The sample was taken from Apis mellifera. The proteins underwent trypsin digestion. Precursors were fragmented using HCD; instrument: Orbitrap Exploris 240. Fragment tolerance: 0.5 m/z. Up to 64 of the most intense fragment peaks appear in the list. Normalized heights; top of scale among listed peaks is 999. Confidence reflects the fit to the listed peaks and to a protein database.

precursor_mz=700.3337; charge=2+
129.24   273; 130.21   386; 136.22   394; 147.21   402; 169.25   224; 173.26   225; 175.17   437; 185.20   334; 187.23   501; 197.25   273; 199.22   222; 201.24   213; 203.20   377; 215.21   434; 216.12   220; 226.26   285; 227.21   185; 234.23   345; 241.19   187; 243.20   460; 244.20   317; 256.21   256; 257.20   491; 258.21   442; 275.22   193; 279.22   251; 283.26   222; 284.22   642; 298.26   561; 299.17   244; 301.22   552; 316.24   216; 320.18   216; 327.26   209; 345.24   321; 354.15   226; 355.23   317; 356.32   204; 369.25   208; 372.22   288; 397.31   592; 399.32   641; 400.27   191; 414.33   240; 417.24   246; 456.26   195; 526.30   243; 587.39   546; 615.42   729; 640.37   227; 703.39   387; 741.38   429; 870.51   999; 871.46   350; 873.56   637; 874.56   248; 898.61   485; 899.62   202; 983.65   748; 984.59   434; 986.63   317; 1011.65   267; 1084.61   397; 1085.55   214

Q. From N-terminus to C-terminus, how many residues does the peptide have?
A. 12 residues long.

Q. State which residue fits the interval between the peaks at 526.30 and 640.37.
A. The interval measures 114.07 and matches asparagine (N), residue mass 114.04.

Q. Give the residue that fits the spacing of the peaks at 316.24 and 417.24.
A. Taking the difference yields 101.00, in agreement with threonine (T), residue mass 101.05.

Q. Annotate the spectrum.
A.
y1 +K: 147.21
y2 +S: 234.23
y3 +Y: 397.31
y4 +E: 526.30
y5 +N: 640.37
y6 +T: 741.38
y7 +E: 870.51
y8 +L: 983.65
y9 +T: 1084.61
b2 +DS: 203.20
b3 +L: 316.24
b4 +T: 417.24
y1-H2O: 129.24
b2-H2O: 185.20
b3-H2O: 298.26
b4-H2O: 399.32
a2: 175.17
imm Y: 136.22
b4-H2O+i: 400.27
y7+i: 871.46
y8+i: 984.59
y9+i: 1085.55

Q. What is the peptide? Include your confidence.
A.
1. DSLTLETNEYSK (confidence 99%)

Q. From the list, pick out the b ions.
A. b2, b3 and b4.

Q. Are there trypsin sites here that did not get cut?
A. No missed cleavages.

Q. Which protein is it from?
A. Probable 28S rRNA (Cytosine-C(5))-methyltransferase (410262, A0A7M7R4C1), residues 289 to 300.

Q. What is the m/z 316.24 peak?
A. That's b3 at m/z 316.24, in other words the first 3 residues (DSL), charge 1+.